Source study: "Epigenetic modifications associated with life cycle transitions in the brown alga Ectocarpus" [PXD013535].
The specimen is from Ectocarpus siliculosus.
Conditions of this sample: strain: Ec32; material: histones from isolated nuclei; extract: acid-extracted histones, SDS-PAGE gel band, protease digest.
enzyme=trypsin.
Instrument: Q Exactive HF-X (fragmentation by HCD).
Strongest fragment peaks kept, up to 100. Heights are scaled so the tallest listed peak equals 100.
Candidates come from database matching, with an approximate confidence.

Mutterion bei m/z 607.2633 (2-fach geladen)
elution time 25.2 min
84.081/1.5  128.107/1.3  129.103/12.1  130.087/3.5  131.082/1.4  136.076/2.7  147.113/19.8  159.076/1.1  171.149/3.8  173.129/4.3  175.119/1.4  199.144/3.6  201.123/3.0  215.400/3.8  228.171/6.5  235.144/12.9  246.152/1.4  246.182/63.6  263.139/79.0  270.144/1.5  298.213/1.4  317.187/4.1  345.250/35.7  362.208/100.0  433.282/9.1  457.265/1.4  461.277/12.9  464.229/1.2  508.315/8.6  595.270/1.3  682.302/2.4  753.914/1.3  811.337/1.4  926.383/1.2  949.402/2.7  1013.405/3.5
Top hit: VTSDESMAM[Oxidation]AR
Posterior probability: 0.85
Modifications: oxidation on M9; Formula: C46H80N14O20S2; Theoretical neutral mass: 1212.5115 Da; Intensity explained: 5%; Backbone bonds with an ion: 6 of 10; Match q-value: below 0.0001
Fragment ions:
173.129	a2
175.119	y1
201.123	b2
270.144	b3-H2O
464.229	y4
595.270	y5
682.302	y6
811.337	y7
949.402	y9-CH4SO
1013.405	y9